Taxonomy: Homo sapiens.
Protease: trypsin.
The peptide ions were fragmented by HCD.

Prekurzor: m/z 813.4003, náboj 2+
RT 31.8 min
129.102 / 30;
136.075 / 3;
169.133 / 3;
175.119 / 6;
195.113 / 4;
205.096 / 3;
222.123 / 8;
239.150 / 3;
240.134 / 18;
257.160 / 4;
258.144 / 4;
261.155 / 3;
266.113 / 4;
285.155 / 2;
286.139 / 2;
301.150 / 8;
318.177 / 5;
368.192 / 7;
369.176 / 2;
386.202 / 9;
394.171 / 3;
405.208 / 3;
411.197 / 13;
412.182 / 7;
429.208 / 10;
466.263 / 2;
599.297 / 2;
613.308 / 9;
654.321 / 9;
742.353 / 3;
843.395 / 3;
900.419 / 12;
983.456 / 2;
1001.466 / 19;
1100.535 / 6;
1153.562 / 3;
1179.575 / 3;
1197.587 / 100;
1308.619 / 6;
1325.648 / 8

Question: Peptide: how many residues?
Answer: Length: 14 residues.

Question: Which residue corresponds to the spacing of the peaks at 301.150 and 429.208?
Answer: The difference is 128.058, which corresponds to glutamine (Q), residue mass 128.059.

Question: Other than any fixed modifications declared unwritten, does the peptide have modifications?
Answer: Yes. Mods: carbamylation on the N-terminus.

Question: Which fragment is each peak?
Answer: y(1) 175.119 | y(5) 613.308 | y(6) 742.353 | y(7) 843.395 | y(8) 900.419 | y(9) 1001.466 | y(10) 1100.535 | y(11) 1197.587 | y(11) 2+ 599.297 | y(12) 1325.648 | b(2) 301.150 | b(3) 429.208 | y(9)-H2O 983.456 | y(11)-H2O 1179.575 | y(12)-NH3 1308.619 | y(12)-H2O 2+ 654.321 | b(3)-H2O 411.197 | b(3)-NH3 412.182 | int. VTG-H2O 240.134 | int. KQ 257.160 | int. VTG 258.144 | immonium Y 136.075

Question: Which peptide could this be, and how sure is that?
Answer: {"[+43.0058]-EKQPVTGTEGAFYR": 0.99}

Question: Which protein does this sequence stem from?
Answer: LIM and cysteine-rich domains protein 1 (LMCD1, Q9NZU5), residues 140 to 153.

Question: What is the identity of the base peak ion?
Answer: You are looking at y(11) at m/z 1197.587, which corresponds to the last 11 residues (PVTGTEGAFYR), charge 1+.

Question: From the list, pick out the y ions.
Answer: y1, y5, y6, y7, y8, y9, y10, y11 and y12.

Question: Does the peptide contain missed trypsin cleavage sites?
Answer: 1, C-terminal to K2.